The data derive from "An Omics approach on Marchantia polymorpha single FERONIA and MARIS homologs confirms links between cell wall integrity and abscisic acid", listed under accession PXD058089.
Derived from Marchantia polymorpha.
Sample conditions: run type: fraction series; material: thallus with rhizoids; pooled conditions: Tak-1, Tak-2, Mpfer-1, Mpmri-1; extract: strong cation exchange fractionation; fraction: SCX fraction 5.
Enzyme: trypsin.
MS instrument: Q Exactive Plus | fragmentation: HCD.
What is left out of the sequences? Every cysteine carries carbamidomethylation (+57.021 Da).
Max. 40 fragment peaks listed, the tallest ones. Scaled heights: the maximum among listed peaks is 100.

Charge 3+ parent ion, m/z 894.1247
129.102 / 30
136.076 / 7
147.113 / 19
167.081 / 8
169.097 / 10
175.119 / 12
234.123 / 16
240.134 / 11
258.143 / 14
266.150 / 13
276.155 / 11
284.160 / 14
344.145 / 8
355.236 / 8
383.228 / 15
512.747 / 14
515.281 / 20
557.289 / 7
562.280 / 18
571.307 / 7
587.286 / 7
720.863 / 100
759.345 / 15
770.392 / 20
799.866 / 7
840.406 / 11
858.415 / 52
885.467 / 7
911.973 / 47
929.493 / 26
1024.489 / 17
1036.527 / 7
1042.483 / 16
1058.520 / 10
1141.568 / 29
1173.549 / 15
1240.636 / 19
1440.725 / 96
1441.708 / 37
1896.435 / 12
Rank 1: ASEKVDEVPSVVPAVDEPKEAVEEK (fairly high)
Mods: none | Chemical formula: C116H190N28O44 | Mass error: +1.2 ppm | Intensity explained: 81% | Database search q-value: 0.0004
Marked peaks:
129.102  y1-H2O
147.113  y1
169.097  PA internal
258.143  b5++
266.150  VPS-H2O internal
276.155  y2
284.160  VPS internal
344.145  VDE internal
383.228  VPSV internal
512.747  b10-H2O++
515.281  b5
557.289  y5-H2O
562.280  b11-H2O++
587.286  y10++
720.863  y13++
759.345  b7
770.392  y14++
840.406  b8-H2O
858.415  b8
911.973  y17++
929.493  y8
1024.489  b10-H2O
1058.520  y9
1141.568  b11
1173.549  y10
1240.636  b12
1440.725  y13